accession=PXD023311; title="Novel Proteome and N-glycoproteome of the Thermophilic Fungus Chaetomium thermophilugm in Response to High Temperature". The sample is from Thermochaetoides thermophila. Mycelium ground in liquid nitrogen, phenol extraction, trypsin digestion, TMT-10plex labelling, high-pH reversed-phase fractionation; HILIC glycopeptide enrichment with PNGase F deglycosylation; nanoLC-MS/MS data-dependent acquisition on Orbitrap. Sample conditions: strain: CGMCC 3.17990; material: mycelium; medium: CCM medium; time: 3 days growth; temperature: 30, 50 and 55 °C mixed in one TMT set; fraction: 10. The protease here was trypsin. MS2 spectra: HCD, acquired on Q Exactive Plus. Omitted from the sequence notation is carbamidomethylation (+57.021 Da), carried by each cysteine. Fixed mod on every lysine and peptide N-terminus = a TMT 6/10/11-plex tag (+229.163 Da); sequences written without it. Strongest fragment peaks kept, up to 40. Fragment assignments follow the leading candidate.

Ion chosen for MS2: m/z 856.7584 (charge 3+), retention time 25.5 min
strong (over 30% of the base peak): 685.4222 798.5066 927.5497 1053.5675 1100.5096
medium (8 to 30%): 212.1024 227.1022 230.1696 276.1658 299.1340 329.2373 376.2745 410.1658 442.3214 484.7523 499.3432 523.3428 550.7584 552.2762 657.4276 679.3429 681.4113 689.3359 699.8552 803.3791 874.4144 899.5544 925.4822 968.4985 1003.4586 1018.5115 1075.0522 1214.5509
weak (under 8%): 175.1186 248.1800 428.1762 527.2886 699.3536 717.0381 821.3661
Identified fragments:
  175.1186 y1
  276.1658 y2
  552.2762 y4
  689.3359 y5
  803.3791 y6
  874.4144 y7
  1003.4586 y8
  1100.5096 y9
  550.7584 y9++
  1214.5509 y10
  821.3661 y14++
  329.2373 b1
  442.3214 b2
  499.3432 b3
  685.4222 b4
  798.5066 b5
  927.5497 b6
  657.4276 a4
  899.5544 a6
  212.1024 internal PN
  227.1022 internal EP
  299.1340 internal PNS
  428.1762 internal EPNS
  230.1696 tag ion
Call: VIGWIEPNSENPEANHFETR (prob. 99%)
PTMs: only the fixed ones
Molecular formula: C111[13C]4H171N30[15N]O36
Theoretical neutral mass: 2567.2608 Da
Precursor error: -2.9 ppm
Bond coverage: 15 of 19
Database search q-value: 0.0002
Protein: Elongation factor G, mitochondrial (MEF1, G0SBX5)
Position in protein: 1101-1120
Taxon: Chaetomium thermophilum
Observed mass: 2567.253 Da
Order not fixed by the main ion series: P7-E10, F17-E18